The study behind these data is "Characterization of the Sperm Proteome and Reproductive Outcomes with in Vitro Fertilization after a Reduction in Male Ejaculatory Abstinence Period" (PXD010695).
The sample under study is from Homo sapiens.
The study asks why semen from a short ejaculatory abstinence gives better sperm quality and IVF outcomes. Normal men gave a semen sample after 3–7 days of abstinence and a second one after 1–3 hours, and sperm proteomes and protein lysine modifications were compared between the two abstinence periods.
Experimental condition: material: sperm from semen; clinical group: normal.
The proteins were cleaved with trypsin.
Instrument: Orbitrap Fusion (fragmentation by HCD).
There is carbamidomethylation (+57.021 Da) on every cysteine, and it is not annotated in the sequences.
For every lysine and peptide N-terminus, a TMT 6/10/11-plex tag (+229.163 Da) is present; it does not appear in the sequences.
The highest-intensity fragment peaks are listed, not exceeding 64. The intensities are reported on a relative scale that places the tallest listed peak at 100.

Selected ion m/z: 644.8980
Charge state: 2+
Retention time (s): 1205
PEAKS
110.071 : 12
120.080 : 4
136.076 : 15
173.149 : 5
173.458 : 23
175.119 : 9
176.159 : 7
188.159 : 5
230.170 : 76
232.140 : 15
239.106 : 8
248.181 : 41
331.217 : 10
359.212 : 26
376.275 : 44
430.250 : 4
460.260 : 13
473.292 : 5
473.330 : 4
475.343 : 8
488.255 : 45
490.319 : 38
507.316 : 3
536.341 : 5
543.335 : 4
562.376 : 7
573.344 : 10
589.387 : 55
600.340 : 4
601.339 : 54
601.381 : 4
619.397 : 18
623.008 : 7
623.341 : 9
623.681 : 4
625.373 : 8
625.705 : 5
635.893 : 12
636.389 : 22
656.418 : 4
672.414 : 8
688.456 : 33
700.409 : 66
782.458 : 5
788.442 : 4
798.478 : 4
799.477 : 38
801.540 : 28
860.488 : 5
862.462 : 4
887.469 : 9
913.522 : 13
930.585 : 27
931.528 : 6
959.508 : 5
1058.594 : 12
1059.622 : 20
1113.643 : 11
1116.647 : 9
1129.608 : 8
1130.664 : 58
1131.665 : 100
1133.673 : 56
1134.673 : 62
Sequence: EELVVNK (confidence 99%)
Chemical formula: C52[13C]8H103N11[15N]2O17
Matched intensity: 50%
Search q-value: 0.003
Precursor neutral mass: 1287.781 Da
Identified fragments: 230.170 intact tag, 700.409 b4, 589.387 y3, 601.339 b3, 488.255 b2, 376.275 y1, 799.477 b5, 490.319 y2, 688.456 y4, 801.540 y5, 930.585 y6, 359.212 b1, 636.389 prec-NH3++, 913.522 b6, 460.260 a2, 635.893 prec-H2O++, 331.217 a1, 573.344 a3, 672.414 a4, 473.292 y2-NH3